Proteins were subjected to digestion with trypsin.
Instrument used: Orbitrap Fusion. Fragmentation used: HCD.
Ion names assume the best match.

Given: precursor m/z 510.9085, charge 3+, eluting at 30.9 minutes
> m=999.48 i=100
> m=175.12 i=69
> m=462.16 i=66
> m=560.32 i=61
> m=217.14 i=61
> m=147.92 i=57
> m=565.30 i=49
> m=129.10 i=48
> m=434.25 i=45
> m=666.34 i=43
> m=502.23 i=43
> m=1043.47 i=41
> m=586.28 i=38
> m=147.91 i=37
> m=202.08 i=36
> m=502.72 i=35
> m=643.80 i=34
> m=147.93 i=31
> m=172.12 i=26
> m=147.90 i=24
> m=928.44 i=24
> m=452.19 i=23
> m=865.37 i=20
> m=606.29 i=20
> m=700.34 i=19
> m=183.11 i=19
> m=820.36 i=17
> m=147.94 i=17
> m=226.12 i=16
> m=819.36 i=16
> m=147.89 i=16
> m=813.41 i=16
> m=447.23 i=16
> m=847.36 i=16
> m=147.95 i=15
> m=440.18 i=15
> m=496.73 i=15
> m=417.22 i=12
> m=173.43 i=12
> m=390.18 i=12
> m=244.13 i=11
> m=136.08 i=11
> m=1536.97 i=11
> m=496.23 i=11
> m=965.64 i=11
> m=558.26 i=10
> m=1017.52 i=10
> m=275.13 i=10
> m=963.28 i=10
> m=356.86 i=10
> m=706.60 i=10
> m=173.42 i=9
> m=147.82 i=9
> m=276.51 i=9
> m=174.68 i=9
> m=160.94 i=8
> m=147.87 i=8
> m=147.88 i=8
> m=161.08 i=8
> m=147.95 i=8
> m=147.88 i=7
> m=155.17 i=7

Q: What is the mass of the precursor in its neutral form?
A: 1529.704 Da, which is the difference m/z − 1.00728 multiplied by 3.

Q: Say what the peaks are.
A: [(175.12, "y1 +R"), (434.25, "y3 +MK"), (565.30, "y4 +M"), (666.34, "y5 +T"), (813.41, "y6 +F"), (928.44, "y7 +D"), (1043.47, "y8 +D"), (586.28, "y9++ +K"), (643.80, "y10++ +D"), (700.34, "y11++ +L"), (865.37, "b7"), (417.22, "y3-NH3"), (217.14, "a2")]

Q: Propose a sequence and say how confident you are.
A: MLDKDDFTMMKR (prob. 0.99)

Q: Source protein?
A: Glycogen [starch] synthase (LOC106606415, A0ABM3EXF6, Salmo salar), residues 419 to 430 (other genes whose proteins hold it: 1).

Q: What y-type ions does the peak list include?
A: y1, y3, y4, y5, y6, y7, y8, y9, y10 and y11.